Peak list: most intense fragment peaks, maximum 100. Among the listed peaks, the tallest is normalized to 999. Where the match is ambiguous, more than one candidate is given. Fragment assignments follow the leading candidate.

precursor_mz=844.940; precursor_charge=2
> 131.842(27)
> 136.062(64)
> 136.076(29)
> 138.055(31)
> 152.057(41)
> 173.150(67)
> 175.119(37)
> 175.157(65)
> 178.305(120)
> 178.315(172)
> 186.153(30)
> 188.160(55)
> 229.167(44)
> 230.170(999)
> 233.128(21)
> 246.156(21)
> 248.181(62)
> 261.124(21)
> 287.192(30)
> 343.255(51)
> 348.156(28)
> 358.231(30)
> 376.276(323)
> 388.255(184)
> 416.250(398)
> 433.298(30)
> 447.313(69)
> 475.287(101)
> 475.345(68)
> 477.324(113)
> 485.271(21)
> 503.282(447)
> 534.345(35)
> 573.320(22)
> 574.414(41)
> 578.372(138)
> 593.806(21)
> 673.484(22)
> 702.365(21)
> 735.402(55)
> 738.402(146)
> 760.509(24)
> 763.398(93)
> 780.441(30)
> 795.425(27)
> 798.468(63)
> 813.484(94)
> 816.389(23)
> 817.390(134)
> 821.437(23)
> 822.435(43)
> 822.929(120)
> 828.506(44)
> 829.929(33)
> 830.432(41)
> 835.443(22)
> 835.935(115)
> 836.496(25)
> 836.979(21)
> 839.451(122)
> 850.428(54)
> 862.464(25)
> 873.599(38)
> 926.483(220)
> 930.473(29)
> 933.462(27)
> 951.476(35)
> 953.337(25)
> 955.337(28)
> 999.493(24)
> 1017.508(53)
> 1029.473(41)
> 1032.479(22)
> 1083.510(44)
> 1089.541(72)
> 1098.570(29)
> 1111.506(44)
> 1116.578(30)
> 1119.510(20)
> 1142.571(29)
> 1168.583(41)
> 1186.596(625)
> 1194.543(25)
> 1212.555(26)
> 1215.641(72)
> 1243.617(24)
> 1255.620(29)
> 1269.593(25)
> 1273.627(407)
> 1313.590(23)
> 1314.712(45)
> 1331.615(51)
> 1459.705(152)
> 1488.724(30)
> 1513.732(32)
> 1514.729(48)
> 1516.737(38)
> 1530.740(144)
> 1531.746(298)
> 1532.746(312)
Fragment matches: imm(Y) 136.076, whole tag 230.170, int. PY-CO 233.128, int. PY 261.124, int. SPY 348.156, y1 376.276, a1 388.255, b1 416.250, a2 475.287, y2 477.324, b2-H2O 485.271, b2 503.282, y3 578.372, y8²⁺ 593.806, a4 735.402, y4 738.402, b4 763.398, y5-H2O 821.437, a5 822.435, p-H2O²⁺ 835.935, y5 839.451, b5 850.428, y6 926.483, b6-H2O 933.462, b6 951.476, a7 1083.510, y7 1089.541, b7 1111.506, y8-H2O 1168.583, y8 1186.596, b8-H2O 1194.543, b8 1212.555, y9-H2O 1255.620, y9 1273.627
Top candidate: [TMT6plex]-WSPYSTC[Carbamidomethyl]TTK[TMT6plex] - 99%
Modified residues: a TMT 6/10/11-plex tag on the N-terminus, carbamidomethylation on C7 and a TMT 6/10/11-plex tag on K10; Molecular formula: C70[13C]8H119N15[15N]2O22S; Intensity explained: 58%; Order not fixed by the main ion series: none

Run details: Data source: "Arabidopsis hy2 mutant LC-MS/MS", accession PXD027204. Species: Arabidopsis thaliana. Seedlings lysed in urea/SDS buffer, FASP digestion, TMT6 labelling, offline pre-fractionation on Ultimate 3000, nano-LC-MS/MS on Orbitrap Fusion Lumos with EASY-nLC; Proteome Discoverer 2.1 and Scaffold Q+. Sample details: strain: Col-4; material: seedlings; genotype: wild type; medium: half-strength Murashige and Skoog, 1% sucrose, agar; fraction: 5. Digest: trypsin. Mass spectrometer Orbitrap Fusion Lumos, fragmentation HCD.